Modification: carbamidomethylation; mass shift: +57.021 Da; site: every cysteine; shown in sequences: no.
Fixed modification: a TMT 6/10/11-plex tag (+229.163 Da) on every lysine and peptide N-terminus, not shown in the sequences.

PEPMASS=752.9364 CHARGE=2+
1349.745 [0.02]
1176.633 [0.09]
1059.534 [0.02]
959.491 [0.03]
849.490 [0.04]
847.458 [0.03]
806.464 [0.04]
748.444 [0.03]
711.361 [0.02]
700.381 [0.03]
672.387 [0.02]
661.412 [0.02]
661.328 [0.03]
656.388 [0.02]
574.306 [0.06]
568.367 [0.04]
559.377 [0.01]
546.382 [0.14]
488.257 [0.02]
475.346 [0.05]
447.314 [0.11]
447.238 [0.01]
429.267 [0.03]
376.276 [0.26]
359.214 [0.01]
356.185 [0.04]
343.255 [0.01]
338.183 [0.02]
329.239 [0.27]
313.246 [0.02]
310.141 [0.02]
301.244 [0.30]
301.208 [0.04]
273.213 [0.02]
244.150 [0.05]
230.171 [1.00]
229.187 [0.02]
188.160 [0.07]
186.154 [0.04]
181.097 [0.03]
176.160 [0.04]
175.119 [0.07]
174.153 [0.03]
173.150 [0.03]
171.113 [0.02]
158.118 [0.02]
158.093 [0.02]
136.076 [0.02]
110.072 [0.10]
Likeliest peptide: VPTETSDAVK
Probability: 0.99
Other candidates: n/a
Mods: only the fixed ones
Explained intensity: 65%
Backbone bonds with an ion: 7 of 9
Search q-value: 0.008
Taxon: Mus musculus
Precursor neutral mass: 1503.858 Da
Termini: one end was not made by the enzyme
Residues the ladder does not order: P2-E4
Identified fragments: {"230.171": "whole tag", "301.244": "a1", "329.239": "b1", "376.276": "y1", "475.346": "y2", "546.382": "y3", "656.388": "b4", "661.412": "y4", "748.444": "y5", "849.490": "y6", "959.491": "b7", "1176.633": "y9"}

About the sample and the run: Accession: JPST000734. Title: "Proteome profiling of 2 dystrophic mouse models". Source species: Mus musculus. Protease for the digest: trypsin. Tandem mass spectra were obtained on Q Exactive by means of HCD fragmentation.